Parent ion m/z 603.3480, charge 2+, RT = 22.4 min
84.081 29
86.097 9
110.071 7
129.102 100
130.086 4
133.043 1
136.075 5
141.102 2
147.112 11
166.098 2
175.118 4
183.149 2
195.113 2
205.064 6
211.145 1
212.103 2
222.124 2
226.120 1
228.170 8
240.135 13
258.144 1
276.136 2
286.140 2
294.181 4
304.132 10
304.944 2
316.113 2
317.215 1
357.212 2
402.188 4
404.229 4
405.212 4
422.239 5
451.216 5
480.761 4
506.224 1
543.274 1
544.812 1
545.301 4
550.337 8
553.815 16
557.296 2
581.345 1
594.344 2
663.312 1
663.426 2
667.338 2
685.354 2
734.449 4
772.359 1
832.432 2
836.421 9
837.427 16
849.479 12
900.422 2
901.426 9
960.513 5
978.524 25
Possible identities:
  VKEDAIKQFK	99%
Mods: none | Chemical formula: C55H92N14O16 | Monoisotopic mass: 1204.6816 Da | Explained intensity: 68% | From protein: Myosin motor domain-containing protein (DPMN_026642, A0A9D4RDQ0) | Organism: Dreissena polymorpha | Measured neutral mass: 1204.681 Da | Residues the ladder does not order: none
Labelled peaks: y1-H2O (129.102), K-NH3 immonium (84.081), y8 (978.524), y9 2+ (553.815), y7 (849.479), y1 (147.112), L/I immonium (86.097), y4 (550.337), b2 (228.170), y8-H2O (960.513), y3 (422.239), y9-NH3 2+ (545.301), y8-H2O 2+ (480.761), y3-H2O (404.229), y6 (734.449), y2 (294.181), y3-NH3 (405.212), y1-NH3 (130.086), b3 (357.212), internal-EDA (316.113), precursor-H2O 2+ (594.344), b5 (543.274), b2-NH3 (211.145), y9-H2O 2+ (544.812)

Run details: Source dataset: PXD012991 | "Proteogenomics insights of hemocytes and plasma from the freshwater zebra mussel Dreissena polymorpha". The analysed material came from Dreissena polymorpha. Digest: trypsin. Acquisition instrument: Q Exactive.